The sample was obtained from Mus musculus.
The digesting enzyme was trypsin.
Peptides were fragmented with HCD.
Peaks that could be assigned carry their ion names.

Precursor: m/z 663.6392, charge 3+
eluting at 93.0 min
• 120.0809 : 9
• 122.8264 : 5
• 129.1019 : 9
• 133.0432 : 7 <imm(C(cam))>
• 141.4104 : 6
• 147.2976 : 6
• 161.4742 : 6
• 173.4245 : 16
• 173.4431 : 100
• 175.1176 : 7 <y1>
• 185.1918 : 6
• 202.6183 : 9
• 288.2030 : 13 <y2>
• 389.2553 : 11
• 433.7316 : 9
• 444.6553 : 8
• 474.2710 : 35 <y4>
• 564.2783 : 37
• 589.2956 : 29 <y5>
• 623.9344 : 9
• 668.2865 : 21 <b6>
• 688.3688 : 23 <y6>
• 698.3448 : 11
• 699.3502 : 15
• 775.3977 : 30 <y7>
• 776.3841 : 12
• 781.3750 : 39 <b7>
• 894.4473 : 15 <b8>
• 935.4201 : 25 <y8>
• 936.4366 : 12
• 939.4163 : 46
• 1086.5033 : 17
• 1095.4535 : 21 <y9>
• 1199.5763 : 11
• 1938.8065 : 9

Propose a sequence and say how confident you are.
MDGHVQLIC(+57.02)C(+57.02)SVDGEIR (99%)